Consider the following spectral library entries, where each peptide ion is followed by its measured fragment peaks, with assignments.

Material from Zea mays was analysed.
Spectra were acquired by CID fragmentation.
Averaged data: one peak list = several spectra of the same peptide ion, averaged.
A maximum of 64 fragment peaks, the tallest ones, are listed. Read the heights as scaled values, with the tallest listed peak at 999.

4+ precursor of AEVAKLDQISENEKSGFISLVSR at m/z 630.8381
201.0857	161	b2
230.1128	126	?
235.1407	118	?
237.6507	127	y4++
240.1313	109	?
262.1497	156	y2
266.0841	101	?
299.1372	100	?
300.1564	99	b3
302.0928	104	?
314.2230	103	?
359.0448	111	?
361.2173	579	y3
362.2159	108	y3 M+1
385.1804	131	?
410.1938	132	?
440.2456	109	?
474.3026	379	y4
475.2989	156	y4 M+1
496.6230	92	?
502.2082	122	?
512.2778	118	?
521.2780	130	?
527.3157	180	?
547.3245	132	y10++
555.3207	174	?
556.3173	137	?
561.3346	999	y5
589.0468	123	?
591.2882	115	?
602.8395	122	y11-H2O++
612.3364	125	?
620.3367	96	?
626.5800	116	parent-NH3++++
632.8310	263	?
633.8205	103	?
640.8224	95	b12-H2O++
654.3793	98	?
668.8664	293	y12++
669.3578	147	y12++ M+1
676.3281	104	?
727.3964	121	b7
733.3752	99	y13++
733.8860	140	y13++ M+1
735.3847	92	?
742.3824	110	?
768.9186	92	?
774.0915	283	y21+++
774.4166	447	y21+++ M+1
774.7663	156	?
776.8970	557	y14++
777.6932	101	?
814.4095	165	?
816.9241	120	?
832.9286	109	?
833.4405	120	y15++
853.9186	111	?
855.4555	299	b8
923.9652	135	b17++
924.4622	270	b17++ M+1
965.5415	216	y9
966.5336	292	?
968.5346	122	b9
1011.5278	126	y18++
Posterior probability: 99%

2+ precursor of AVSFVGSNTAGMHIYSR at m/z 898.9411
377.2125	434	a4
387.1979	506	b4-H2O
405.2116	472	b4
425.2036	450	y3
476.2779	676	a5
504.2726	667	b5
538.2909	370	y4
619.2842	244	?
647.2952	307	y12++
647.7924	544	?
648.3041	501	?
675.3496	746	y5
696.8256	416	y13++
697.8282	537	?
744.3521	428	b8-H2O
770.3658	669	y14++
770.8575	310	y14++ M+1
806.3976	203	y6
813.8730	999	y15++
845.4043	226	b9-H2O
846.4075	365	b9-NH3
863.4085	950	b9
863.4699	183	?
889.9295	662	parent-H2O++
890.4189	657	parent-NH3++
890.9196	889	parent-NH3++ M+1
916.4670	283	b10-H2O
934.4427	507	b10
1035.4811	556	y9
1037.4991	224	?
1149.5298	281	y10
1236.5562	117	y11
1237.5811	321	?
1259.5741	248	b13
1293.5846	916	y12
1392.6705	214	y13
Posterior probability: 99%

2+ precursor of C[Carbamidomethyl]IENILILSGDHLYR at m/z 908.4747
246.1263	369	a2
284.1592	100	?
311.2082	134	?
313.1478	172	?
339.1926	242	?
453.2279	144	?
467.2566	187	?
469.1821	144	?
497.2038	109	?
499.2497	123	?
500.1788	154	b4-NH3
517.1970	278	b4
522.3465	109	?
549.3309	144	?
570.7814	117	?
581.3117	128	?
588.3212	243	y4
595.8290	99	?
602.2921	410	a5
613.2583	257	b5-NH3
630.2805	582	b5
635.8403	114	?
649.3899	101	?
677.3529	110	?
677.3908	178	?
690.3859	103	?
699.3438	100	?
725.3680	206	b6-H2O
726.3415	122	b6-NH3
740.9096	918	?
743.3662	253	b6
757.4756	196	?
760.3680	174	y6
761.3588	264	?
772.4106	105	?
775.3816	999	?
776.4295	393	?
776.4937	103	?
793.4671	102	?
824.9224	162	?
847.3381	125	?
847.4010	686	y7
848.3929	147	y7 M+1
849.4160	299	?
856.4525	200	b7
893.4592	213	?
899.9546	420	parent-NH3++
901.0104	147	?
901.4354	152	?
901.4771	223	?
910.4297	335	?
937.4458	150	?
960.4754	712	y8
970.5363	104	?
1073.5624	410	y9
1075.5573	270	?
1106.5469	142	?
1143.6198	159	?
1186.6357	534	y10
1269.1219	124	?
1270.1002	110	?
1270.6898	144	?
1415.7518	132	?
1480.8142	300	?
Posterior probability: 99%

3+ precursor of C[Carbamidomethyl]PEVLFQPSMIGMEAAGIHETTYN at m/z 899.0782
296.1180	274	y2
387.1275	231	b3
486.1938	431	b4
486.2289	251	internal PSMIG
520.7389	331	?
529.7428	264	y10-H2O++
586.2598	475	?
599.2755	845	b5
610.2943	195	?
651.8046	290	?
672.3042	216	?
680.3167	559	?
706.3949	178	?
718.3562	300	a6
746.3401	966	b6
763.3681	263	?
764.3094	566	y6
810.3584	193	y15-H2O++
817.3471	167	?
844.4485	209	?
845.8739	155	?
846.3981	259	?
875.4038	999	?
877.3957	297	y7
894.1265	175	?
900.9247	231	?
911.3986	191	y17++
934.4132	847	y8
959.5039	436	?
1005.4495	680	y9
1040.4738	294	b9-H2O
1058.4836	320	b9
1059.4908	327	b9 M+1
1076.4850	532	y10
1150.5179	191	?
1189.5238	374	b10
1191.5316	246	b22-H2O++
1200.5393	231	b22++
1205.5283	315	y11
1302.6033	165	b11
1393.5892	273	y13
Posterior probability: 99%

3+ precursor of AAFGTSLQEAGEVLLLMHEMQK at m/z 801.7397
341.1736	140	?
417.1670	362	?
420.2153	104	?
465.2254	235	?
522.2493	681	?
530.2430	367	?
535.2537	184	b6
543.2724	184	?
554.3104	137	?
557.2812	205	?
593.8108	640	?
621.3155	104	?
630.3113	142	b7-H2O
638.3417	475	?
656.3553	679	?
661.3641	135	?
672.3073	237	y5
680.3408	106	?
734.3944	160	?
748.3681	187	?
749.0357	362	?
749.8792	229	y13++
754.3714	262	y20+++
773.4422	585	?
785.3932	202	?
795.7259	177	parent-H2O+++
803.3447	320	y6
805.3408	112	?
814.9040	266	?
852.4732	180	?
870.4244	238	?
878.4319	381	y15++
878.9310	469	y15++ M+1
916.4298	437	y7
930.5161	608	?
934.9710	235	b18++
959.5444	446	?
965.5452	168	?
978.4932	357	y17++
978.9893	695	y17++ M+1
1029.5063	535	y8
1057.5186	493	y19++
1064.6180	175	?
1074.5688	999	?
1131.0590	266	y20++
1143.5917	171	?
Posterior probability: 99%